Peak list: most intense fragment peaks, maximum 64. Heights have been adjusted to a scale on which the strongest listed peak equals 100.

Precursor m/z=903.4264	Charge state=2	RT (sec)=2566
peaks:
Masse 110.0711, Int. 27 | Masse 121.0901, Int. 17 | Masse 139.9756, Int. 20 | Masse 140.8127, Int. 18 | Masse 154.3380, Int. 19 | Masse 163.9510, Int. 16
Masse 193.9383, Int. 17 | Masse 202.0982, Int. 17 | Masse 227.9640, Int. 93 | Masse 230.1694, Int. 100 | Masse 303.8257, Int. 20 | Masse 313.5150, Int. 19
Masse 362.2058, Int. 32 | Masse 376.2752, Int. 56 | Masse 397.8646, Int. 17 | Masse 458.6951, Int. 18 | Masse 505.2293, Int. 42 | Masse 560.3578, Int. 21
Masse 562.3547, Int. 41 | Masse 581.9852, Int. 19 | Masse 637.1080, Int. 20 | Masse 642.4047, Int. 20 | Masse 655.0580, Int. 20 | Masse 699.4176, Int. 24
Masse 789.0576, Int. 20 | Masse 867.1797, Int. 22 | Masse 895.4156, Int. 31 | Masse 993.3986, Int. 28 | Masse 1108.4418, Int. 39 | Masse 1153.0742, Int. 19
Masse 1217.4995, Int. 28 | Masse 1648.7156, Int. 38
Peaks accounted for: 110.0711 = immonium H; 230.1694 = tag ion; 362.2058 = a1; 376.2752 = y1; 505.2293 = b2; 562.3547 = y2; 699.4176 = y3; 993.3986 = b6
Best match: (+229.16)-C(+57.02)DQC(+57.02)AENHWK(+229.16)
Est. probability: 99%
PTMs: a TMT 6/10/11-plex tag on the N-terminus, carbamidomethylation on C1, carbamidomethylation on C4 and a TMT 6/10/11-plex tag on K10
Formula: C70[13C]8H118N20[15N]2O23S2
Precursor mass error: -0.5 ppm
Intensity explained: 37%
Backbone bonds with an ion: 5 of 9
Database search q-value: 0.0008
Source protein: Laminin subunit beta-1 (LanB1, P11046)
Neutral mass: 1804.838 Da
Stretches of unproven order: C1-D2, Q3-E6

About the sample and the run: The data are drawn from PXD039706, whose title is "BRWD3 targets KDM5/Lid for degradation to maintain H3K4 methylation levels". organism=Drosophila melanogaster. The sample: material: embryos; time: 18-24 h after egg laying; extract: anti-HA immunoprecipitation; mixed conditions: BRWD3-HA IP and Oregon-R control IP, 3 replicates each. Digestion was done with trypsin. Recorded with HCD fragmentation (instrument: Orbitrap Fusion).